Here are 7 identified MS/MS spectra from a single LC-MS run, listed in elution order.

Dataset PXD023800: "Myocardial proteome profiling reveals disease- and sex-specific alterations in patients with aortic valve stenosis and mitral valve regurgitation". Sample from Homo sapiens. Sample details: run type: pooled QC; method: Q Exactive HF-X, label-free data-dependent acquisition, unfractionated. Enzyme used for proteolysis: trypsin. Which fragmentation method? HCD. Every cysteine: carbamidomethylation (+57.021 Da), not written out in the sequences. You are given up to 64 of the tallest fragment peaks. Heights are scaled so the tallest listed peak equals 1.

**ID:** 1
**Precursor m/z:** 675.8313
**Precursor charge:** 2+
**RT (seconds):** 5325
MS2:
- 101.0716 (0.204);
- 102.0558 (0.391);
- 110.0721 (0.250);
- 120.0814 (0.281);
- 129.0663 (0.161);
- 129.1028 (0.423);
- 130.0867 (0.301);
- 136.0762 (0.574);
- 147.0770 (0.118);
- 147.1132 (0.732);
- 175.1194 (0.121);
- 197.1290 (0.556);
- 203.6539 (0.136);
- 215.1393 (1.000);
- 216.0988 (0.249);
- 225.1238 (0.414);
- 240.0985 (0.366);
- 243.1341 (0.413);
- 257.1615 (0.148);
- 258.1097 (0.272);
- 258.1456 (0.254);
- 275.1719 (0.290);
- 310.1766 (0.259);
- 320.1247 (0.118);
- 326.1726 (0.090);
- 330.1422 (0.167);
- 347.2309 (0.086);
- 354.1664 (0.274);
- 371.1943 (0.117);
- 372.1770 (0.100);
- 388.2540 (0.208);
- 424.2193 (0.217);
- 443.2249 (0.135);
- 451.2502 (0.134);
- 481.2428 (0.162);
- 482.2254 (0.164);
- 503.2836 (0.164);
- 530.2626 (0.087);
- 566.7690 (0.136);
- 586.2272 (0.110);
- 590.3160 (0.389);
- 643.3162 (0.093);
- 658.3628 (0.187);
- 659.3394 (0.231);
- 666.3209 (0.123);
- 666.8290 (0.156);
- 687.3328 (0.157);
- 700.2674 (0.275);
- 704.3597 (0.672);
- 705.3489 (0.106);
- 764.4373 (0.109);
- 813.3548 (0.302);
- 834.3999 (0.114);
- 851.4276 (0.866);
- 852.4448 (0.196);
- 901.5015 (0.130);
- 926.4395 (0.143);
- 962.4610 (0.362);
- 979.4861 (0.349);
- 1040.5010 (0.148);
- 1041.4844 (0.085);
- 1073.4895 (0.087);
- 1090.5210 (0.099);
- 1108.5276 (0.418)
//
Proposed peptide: ELEQFNSDIQK (almost certain, 99%)
Monoisotopic mass: 1349.6463 Da; Mass error: +1.3 ppm; Bonds covered: 9 of 10; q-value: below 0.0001; Protein match: Dystrophin (DMD, P11532); Organism: Homo sapiens
What each peak is:
| m/z | ion |
|---|---|
| 147.1132 | y1 |
| 275.1719 | y2 |
| 388.2540 | y3 |
| 503.2836 | y4 |
| 590.3160 | y5 |
| 704.3597 | y6 |
| 851.4276 | y7 |
| 979.4861 | y8 |
| 1108.5276 | y9 |
| 243.1341 | b2 |
| 372.1770 | b3 |
| 129.1028 | y1-H2O |
| 130.0867 | y1-NH3 |
| 257.1615 | y2-H2O |
| 258.1456 | y2-NH3 |
| 687.3328 | y6-NH3 |
| 834.3999 | y7-NH3 |
| 962.4610 | y8-NH3 |
| 481.2428 | y8-H2O^2+ |
| 1090.5210 | y9-H2O |
| 225.1238 | b2-H2O |
| 354.1664 | b3-H2O |
| 482.2254 | b4-H2O |
| 102.0558 | a1 |
| 215.1393 | a2 |
| 666.8290 | prec-H2O^2+ |
| 240.0985 | int EQ-H2O |
| 258.1097 | int EQ |
| 371.1943 | int LEQ |
| 101.0716 | immonium Q |
| 120.0814 | immonium F |

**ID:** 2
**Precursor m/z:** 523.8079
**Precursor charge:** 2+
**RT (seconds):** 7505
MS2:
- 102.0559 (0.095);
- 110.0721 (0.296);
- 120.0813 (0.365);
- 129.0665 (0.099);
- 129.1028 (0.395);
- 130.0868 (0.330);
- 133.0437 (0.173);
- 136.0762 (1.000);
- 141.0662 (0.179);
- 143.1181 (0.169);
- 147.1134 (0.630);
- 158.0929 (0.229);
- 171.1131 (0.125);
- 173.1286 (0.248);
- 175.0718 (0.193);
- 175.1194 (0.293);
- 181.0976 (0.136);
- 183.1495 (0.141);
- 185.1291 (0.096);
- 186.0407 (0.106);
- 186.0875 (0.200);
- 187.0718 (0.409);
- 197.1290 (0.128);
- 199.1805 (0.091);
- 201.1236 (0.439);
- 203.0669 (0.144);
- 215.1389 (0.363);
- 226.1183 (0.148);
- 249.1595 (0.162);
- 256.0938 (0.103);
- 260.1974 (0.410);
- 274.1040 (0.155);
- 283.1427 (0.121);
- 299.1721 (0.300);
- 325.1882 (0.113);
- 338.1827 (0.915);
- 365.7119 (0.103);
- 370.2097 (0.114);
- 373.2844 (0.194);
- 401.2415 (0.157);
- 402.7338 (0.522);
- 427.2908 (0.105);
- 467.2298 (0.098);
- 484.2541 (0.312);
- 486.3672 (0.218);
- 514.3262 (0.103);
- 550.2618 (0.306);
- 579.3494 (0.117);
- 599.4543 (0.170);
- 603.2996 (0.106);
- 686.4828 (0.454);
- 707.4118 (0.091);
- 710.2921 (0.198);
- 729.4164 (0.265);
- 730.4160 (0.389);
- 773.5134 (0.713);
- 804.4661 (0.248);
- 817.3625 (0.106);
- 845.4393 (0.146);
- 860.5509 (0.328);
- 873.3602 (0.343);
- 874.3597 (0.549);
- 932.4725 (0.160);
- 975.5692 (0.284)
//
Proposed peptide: ADSSSILIIK (almost certain, 99%)
Monoisotopic mass: 1045.6019 Da; Mass error: -0.6 ppm; Bonds covered: 9 of 9; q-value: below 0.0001; Protein match: Titin (TTN, Q8WZ42); Organism: Homo sapiens
What each peak is:
| m/z | ion |
|---|---|
| 147.1134 | y1 |
| 260.1974 | y2 |
| 373.2844 | y3 |
| 486.3672 | y4 |
| 599.4543 | y5 |
| 686.4828 | y6 |
| 773.5134 | y7 |
| 860.5509 | y8 |
| 975.5692 | y9 |
| 187.0718 | b2 |
| 274.1040 | b3 |
| 129.1028 | y1-H2O |
| 130.0868 | y1-NH3 |
| 256.0938 | b3-H2O |
| 401.2415 | int SSIL |
| 427.2908 | int SILI |

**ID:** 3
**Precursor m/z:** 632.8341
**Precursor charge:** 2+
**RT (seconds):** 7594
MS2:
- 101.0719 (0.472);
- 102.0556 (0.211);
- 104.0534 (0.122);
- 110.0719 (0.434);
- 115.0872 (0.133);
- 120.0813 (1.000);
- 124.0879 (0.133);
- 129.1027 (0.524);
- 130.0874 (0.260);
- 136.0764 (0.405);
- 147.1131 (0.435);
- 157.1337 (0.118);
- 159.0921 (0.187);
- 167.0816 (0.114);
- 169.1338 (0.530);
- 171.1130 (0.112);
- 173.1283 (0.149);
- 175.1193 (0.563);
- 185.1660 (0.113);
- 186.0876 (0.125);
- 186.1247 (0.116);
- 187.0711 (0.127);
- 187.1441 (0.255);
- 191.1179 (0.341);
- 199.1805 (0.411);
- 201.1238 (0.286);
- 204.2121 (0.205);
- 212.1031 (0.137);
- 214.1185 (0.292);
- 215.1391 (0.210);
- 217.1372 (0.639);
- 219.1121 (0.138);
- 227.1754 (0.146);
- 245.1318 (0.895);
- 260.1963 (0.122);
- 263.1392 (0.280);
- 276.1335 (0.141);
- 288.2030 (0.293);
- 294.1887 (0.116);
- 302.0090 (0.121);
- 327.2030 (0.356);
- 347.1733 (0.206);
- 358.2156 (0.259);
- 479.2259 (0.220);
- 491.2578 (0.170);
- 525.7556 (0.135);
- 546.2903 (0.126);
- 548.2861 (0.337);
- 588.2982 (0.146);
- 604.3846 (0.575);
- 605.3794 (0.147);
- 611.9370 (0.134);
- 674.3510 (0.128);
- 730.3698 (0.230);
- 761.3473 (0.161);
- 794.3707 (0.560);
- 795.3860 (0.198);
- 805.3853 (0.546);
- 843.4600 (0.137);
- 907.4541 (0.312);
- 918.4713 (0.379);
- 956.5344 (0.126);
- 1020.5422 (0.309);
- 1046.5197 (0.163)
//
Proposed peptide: LMLISM[Oxidation]ANDLK (almost certain, 99%)
Monoisotopic mass: 1263.6567 Da; Mass error: -2.4 ppm; Bonds covered: 5 of 10; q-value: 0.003; Protein match: Dehydrogenase/reductase SDR family member 7 (DHRS7, Q9Y394); Organism: Homo sapiens
What each peak is:
| m/z | ion |
|---|---|
| 147.1131 | y1 |
| 260.1963 | y2 |
| 794.3707 | y7 |
| 907.4541 | y8 |
| 1020.5422 | y9 |
| 245.1318 | b2 |
| 358.2156 | b3 |
| 129.1027 | y1-H2O |
| 130.0874 | y1-NH3 |
| 730.3698 | y7-CH4SO |
| 843.4600 | y8-CH4SO |
| 956.5344 | y9-CH4SO |
| 217.1372 | a2 |
| 104.0534 | immonium M |

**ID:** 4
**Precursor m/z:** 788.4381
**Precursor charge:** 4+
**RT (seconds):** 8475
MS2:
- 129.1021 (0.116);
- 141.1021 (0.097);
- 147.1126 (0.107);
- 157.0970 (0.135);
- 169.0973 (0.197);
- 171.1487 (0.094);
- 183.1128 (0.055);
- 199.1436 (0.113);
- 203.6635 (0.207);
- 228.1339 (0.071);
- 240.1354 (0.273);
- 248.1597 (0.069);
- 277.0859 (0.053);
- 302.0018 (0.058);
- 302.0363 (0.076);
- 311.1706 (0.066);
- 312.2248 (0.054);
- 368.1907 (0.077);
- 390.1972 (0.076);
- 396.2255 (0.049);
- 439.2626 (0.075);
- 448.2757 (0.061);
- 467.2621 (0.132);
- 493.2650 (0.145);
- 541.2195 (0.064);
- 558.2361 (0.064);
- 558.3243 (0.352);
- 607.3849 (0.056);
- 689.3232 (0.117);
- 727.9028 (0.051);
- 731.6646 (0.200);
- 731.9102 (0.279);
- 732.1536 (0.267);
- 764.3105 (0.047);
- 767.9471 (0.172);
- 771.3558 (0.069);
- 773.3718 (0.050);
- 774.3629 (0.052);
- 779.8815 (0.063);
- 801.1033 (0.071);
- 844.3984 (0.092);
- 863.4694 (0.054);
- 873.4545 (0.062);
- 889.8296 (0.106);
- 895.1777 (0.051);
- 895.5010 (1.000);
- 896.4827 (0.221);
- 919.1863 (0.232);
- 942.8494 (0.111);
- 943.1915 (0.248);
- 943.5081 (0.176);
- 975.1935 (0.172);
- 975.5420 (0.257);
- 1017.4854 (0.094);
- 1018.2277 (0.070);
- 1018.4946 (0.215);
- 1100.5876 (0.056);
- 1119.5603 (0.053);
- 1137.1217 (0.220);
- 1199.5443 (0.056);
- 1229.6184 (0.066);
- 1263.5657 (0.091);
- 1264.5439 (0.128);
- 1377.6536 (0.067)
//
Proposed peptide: VGAPAAPSVKPQQQQEPLAAVRPPLGDLSTK (highly likely, 90%)
Monoisotopic mass: 3149.7197 Da; Mass error: +1.1 ppm; Bonds covered: 12 of 30; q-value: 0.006; Protein match: Obscurin (OBSCN, Q5VST9); Organism: Homo sapiens
What each peak is:
| m/z | ion |
|---|---|
| 147.1126 | y1 |
| 248.1597 | y2 |
| 448.2757 | y4 |
| 767.9471 | y15^2+ |
| 1137.1217 | y21^2+ |
| 801.1033 | y22^3+ |
| 895.5010 | y25^3+ |
| 919.1863 | y26^3+ |
| 942.8494 | y27^3+ |
| 975.1935 | y28^3+ |
| 157.0970 | b2 |
| 228.1339 | b3 |
| 396.2255 | b5 |
| 467.2621 | b6 |
| 863.4694 | b26^3+ |
| 129.1021 | a2 |
| 439.2626 | a6 |
| 240.1354 | int APA |
| 311.1706 | int APAA |
| 943.1915 | y27^3+ 13C |

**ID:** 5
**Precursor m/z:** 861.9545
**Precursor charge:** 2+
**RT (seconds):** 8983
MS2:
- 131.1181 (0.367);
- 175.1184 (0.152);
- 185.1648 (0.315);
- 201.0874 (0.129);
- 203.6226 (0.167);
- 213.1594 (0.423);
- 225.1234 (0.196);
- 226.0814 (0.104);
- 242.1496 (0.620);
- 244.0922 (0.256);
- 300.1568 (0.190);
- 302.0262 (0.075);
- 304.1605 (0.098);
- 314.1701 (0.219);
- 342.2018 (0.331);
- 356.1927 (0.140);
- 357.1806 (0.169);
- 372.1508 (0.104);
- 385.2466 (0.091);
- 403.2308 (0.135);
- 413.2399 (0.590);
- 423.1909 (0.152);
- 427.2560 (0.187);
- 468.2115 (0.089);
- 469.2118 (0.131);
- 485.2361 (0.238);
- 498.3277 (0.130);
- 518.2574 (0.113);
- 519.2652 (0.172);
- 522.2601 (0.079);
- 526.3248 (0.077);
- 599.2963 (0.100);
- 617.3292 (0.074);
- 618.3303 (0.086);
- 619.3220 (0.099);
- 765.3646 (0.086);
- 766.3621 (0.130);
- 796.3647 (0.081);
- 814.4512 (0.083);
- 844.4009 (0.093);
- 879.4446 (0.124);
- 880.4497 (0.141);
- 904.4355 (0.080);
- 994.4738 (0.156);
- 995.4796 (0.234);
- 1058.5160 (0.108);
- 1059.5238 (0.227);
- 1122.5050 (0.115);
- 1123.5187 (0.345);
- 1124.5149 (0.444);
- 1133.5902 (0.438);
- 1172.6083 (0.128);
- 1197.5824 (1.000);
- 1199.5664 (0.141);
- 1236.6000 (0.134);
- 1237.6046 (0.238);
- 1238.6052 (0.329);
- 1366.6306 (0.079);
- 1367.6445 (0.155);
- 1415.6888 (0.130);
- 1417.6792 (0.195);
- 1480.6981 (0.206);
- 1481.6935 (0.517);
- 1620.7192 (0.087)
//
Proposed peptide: LVEALPYNTSLVEM[Oxidation]K (highly likely, 90%)
Monoisotopic mass: 1721.8910 Da; Mass error: +2.0 ppm; Bonds covered: 6 of 14; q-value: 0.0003; Protein match: Tropomodulin-1 (TMOD1, P28289); Organism: Homo sapiens
What each peak is:
| m/z | ion |
|---|---|
| 423.1909 | y3 |
| 522.2601 | y4 |
| 1197.5824 | y10 |
| 599.2963 | y10^2+ |
| 213.1594 | b2 |
| 342.2018 | b3 |
| 413.2399 | b4 |
| 526.3248 | b5 |
| 617.3292 | y5-H2O |
| 1133.5902 | y10-CH4SO |
| 185.1648 | a2 |
| 385.2466 | a4 |
| 498.3277 | a5 |
| 300.1568 | int VEA |
| 314.1701 | int EAL |

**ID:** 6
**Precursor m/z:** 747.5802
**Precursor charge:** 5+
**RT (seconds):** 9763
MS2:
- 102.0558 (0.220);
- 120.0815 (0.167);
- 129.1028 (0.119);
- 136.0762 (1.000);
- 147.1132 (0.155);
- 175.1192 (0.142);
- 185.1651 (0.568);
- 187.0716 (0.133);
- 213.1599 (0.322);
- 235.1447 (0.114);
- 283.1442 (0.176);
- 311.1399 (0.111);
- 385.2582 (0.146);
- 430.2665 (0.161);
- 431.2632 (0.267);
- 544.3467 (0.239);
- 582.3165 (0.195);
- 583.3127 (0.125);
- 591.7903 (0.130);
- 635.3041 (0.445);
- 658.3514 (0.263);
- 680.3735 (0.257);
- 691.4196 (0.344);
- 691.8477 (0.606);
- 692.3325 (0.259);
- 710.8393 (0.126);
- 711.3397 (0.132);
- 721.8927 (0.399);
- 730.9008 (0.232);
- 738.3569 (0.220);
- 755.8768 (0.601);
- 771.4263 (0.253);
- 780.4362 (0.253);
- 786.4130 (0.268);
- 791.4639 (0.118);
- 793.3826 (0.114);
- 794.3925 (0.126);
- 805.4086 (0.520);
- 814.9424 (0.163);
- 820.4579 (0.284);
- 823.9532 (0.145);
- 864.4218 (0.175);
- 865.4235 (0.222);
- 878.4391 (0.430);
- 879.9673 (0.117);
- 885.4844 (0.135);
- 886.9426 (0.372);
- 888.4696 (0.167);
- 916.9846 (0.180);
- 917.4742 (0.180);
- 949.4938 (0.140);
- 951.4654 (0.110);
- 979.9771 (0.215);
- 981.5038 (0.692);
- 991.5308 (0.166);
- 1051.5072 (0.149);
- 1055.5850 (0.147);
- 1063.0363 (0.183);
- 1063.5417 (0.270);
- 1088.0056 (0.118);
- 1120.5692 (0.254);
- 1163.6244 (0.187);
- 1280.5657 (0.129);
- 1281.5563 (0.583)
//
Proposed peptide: KPPVFDQHLTPVTVSEGEYVQLSCHVQGSEPIR (almost certain, 99%)
Monoisotopic mass: 3732.8570 Da; Mass error: +2.0 ppm; Bonds covered: 19 of 32; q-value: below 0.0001; Protein match: Titin (TTN, Q8WZ42); Organism: Homo sapiens
What each peak is:
| m/z | ion |
|---|---|
| 175.1192 | y1 |
| 385.2582 | y3 |
| 658.3514 | y6 |
| 786.4130 | y7 |
| 885.4844 | y8 |
| 591.7903 | y10^2+ |
| 635.3041 | y11^2+ |
| 691.8477 | y12^2+ |
| 755.8768 | y13^2+ |
| 805.4086 | y14^2+ |
| 886.9426 | y15^2+ |
| 951.4654 | y16^2+ |
| 979.9771 | y17^2+ |
| 1088.0056 | y19^2+ |
| 949.4938 | b8 |
| 1163.6244 | b10 |
| 582.3165 | b10^2+ |
| 680.3735 | b12^2+ |
| 730.9008 | b13^2+ |
| 780.4362 | b14^2+ |
| 823.9532 | b15^2+ |
| 888.4696 | b16^2+ |
| 916.9846 | b17^2+ |
| 981.5038 | b18^2+ |
| 1063.0363 | b19^2+ |
| 878.4391 | y15-NH3^2+ |
| 721.8927 | b13-H2O^2+ |
| 771.4263 | b14-H2O^2+ |
| 814.9424 | b15-H2O^2+ |
| 879.9673 | b16-NH3^2+ |
| 187.0716 | int EG |
| 102.0558 | immonium E |
| 120.0815 | immonium F |
| 136.0762 | immonium Y |
| 1063.5417 | b19^2+ 13C |

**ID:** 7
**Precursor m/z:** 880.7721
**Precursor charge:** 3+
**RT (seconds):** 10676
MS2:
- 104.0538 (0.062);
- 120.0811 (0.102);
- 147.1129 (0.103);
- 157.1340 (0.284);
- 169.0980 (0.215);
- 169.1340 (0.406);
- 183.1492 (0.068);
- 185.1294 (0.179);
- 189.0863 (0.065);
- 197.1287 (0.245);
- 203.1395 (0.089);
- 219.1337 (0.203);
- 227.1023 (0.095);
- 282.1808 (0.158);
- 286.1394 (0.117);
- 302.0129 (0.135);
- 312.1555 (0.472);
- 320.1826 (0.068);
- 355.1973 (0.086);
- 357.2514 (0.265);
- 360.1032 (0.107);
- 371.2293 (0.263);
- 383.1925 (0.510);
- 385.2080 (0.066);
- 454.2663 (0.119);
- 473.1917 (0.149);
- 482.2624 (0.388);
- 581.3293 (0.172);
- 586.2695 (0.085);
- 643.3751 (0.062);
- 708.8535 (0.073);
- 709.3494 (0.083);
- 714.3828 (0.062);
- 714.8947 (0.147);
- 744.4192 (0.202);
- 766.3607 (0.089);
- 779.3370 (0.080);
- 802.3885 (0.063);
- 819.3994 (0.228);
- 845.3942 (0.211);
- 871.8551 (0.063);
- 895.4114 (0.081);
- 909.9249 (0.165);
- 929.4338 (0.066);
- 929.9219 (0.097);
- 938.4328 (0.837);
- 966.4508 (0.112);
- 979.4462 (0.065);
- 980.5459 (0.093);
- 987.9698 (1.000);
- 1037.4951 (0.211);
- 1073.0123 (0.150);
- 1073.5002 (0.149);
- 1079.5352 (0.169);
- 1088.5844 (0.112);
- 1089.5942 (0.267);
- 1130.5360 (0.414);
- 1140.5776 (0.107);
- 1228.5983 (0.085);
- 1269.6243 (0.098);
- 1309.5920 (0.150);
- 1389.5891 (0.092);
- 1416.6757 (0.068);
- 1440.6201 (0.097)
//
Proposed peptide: LAPVDAVVGESADFECHVTGTQPIK (almost certain, 99%)
Monoisotopic mass: 2639.2901 Da; Mass error: +1.6 ppm; Bonds covered: 18 of 24; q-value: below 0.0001; Protein match: Titin (TTN, Q8WZ42); Organism: Homo sapiens
What each peak is:
| m/z | ion |
|---|---|
| 147.1129 | y1 |
| 357.2514 | y3 |
| 643.3751 | y6 |
| 744.4192 | y7 |
| 980.5459 | y9 |
| 1140.5776 | y10 |
| 1269.6243 | y11 |
| 1416.6757 | y12 |
| 708.8535 | y12^2+ |
| 766.3607 | y13^2+ |
| 845.3942 | y15^2+ |
| 909.9249 | y16^2+ |
| 938.4328 | y17^2+ |
| 987.9698 | y18^2+ |
| 1037.4951 | y19^2+ |
| 1073.0123 | y20^2+ |
| 1130.5360 | y21^2+ |
| 1228.5983 | y23^2+ |
| 819.3994 | y23^3+ |
| 185.1294 | b2 |
| 282.1808 | b3 |
| 482.2624 | y9-NH3^2+ |
| 929.4338 | y17-H2O^2+ |
| 929.9219 | y17-NH3^2+ |
| 979.4462 | y18-NH3^2+ |
| 157.1340 | a2 |
| 169.0980 | int AP |
| 169.1340 | int PV-CO |
| 197.1287 | int PV |
| 286.1394 | int VDA |
| 312.1555 | int PVD |
| 383.1925 | int APVD |
| 385.2080 | int VDAV |
| 581.3293 | int PVDAVV |
| 120.0811 | immonium F |
| 709.3494 | y12^2+ 13C |